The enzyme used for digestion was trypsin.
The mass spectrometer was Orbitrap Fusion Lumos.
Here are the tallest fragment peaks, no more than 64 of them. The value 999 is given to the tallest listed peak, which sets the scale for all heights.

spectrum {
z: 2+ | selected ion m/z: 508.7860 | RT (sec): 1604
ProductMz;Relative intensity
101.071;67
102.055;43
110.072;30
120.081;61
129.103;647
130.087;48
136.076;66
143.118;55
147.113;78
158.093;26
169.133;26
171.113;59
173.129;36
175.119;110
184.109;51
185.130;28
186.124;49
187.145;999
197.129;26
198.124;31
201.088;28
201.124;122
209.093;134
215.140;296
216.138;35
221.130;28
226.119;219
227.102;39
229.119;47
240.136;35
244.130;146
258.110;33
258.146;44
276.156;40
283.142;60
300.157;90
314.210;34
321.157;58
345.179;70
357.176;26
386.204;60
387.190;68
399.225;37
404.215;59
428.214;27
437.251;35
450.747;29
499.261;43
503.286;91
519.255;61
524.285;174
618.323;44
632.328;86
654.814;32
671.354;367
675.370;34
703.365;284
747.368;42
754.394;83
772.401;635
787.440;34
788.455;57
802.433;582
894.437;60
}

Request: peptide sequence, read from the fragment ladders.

The uncharged mass of the precursor at m/z 508.7860 (2+) is 1015.557 Da.

y ladder (C-terminus first), start = water + proton (19.018):
y1 147.113: +128.095 = K
y2 276.156: +129.043 = E
y3 404.215: +128.059 = Q
y4 503.286: +99.071 = V
y5 632.328: +129.042 = E
y6 703.365: +71.037 = A
y7 802.433: +99.068 = V
Beyond the last y ion, up to the whole peptide (MH+): 214.13 = a mass that would fit L/I + T

For the b series, read from the N-terminus and start from a proton (1.007):
b2 215.140: +214.133 = a mass that would fit L/I + T
b3 314.210: +99.070 = V

What the steps support is [214.133]VAEVQEK; they leave the rest open.

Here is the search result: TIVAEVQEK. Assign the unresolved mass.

The gap of 214.133 is TI, calculated 214.132.
Peptide mass: 1015.555 Da (calculated).

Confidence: confident, 99%
Explained peaks: 101.071 is imm Q, 102.055 is imm E, 129.103 is y1-H2O, 130.087 is y1-NH3, 147.113 is y1, 187.145 is a2, 197.129 is b2-H2O, 215.140 is b2, 258.146 is y2-H2O, 276.156 is y2, 300.157 is internal VAE, 314.210 is b3, 357.176 is internal EVQ, 386.204 is y3-H2O, 387.190 is y3-NH3, 399.225 is internal VAEV, 404.215 is y3, 428.214 is internal AEVQ, 503.286 is y4, 632.328 is y5, 703.365 is y6, 802.433 is y7